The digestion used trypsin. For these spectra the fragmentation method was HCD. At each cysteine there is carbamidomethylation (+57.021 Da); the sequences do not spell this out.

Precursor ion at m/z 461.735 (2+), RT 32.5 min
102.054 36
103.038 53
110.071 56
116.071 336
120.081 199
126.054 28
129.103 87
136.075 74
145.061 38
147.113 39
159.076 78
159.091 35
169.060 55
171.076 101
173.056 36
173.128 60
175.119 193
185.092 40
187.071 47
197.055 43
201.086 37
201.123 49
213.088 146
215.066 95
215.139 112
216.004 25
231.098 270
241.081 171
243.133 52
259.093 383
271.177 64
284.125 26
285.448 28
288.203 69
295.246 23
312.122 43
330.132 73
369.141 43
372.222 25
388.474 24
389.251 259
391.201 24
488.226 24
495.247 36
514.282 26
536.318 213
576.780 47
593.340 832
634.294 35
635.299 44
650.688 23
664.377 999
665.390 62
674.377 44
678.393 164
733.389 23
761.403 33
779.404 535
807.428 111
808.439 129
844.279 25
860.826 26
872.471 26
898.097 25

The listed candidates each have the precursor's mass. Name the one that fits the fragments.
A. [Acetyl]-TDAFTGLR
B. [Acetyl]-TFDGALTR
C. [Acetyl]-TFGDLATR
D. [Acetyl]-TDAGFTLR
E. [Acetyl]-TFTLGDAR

Option: D; peptide: [Acetyl]-TDAGFTLR. b and y ions matched to peaks: 7 for A, 3 for B, 2 for C, 9 for D and 2 for E.

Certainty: 99%
Interpreted peaks: 175.119 -> y1 +R; 288.203 -> y2 +L; 389.251 -> y3 +T; 536.318 -> y4 +F; 593.340 -> y5 +G; 664.377 -> y6 +A; 779.404 -> y7 +D; 259.093 -> b2 +[Acetyl]-TD; 330.132 -> b3 +A; 271.177 -> y2-NH3; 372.222 -> y3-NH3; 241.081 -> b2-H2O; 312.122 -> b3-H2O; 369.141 -> b4-H2O; 116.071 -> a1; 231.098 -> a2; 159.076 -> DA-CO internal; 187.071 -> DA internal; 215.139 -> TL internal; 120.081 -> imm. F